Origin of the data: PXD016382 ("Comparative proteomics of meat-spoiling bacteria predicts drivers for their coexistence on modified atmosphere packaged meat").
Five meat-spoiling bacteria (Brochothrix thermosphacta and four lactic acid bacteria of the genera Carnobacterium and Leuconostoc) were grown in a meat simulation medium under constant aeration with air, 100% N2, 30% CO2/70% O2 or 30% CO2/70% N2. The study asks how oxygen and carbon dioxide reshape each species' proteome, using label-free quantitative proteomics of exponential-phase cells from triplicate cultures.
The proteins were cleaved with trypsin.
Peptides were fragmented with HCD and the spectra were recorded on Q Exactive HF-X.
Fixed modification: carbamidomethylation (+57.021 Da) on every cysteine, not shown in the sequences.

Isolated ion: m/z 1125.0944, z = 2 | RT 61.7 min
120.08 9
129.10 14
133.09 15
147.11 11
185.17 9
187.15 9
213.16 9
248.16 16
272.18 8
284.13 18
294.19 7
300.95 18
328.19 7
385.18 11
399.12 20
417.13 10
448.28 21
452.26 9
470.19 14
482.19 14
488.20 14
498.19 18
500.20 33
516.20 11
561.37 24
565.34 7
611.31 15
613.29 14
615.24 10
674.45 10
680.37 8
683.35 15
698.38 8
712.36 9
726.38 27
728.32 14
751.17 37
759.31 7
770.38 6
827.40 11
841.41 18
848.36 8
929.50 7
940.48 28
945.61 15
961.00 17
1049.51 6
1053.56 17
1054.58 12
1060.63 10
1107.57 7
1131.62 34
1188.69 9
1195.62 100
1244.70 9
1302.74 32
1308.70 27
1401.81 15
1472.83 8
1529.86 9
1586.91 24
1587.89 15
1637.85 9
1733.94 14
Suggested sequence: EGDDVFGGAVNQDGTLILSITK
Confidence: 90%
Assigned peaks: imm(F) (120.08), y1-H2O (129.10), y1 (147.11), y2 (248.16), b4-H2O (399.12), b4 (417.13), y4 (448.28), a5 (488.20), b5-H2O (498.19), b5 (516.20), y5 (561.37), y6 (674.45), b8-H2O (759.31), b9 (848.36), y9 (945.61), y10 (1060.63), y11 (1188.69), y12 (1302.74), y13 (1401.81), y14 (1472.83), y15 (1529.86), y16 (1586.91), y17 (1733.94)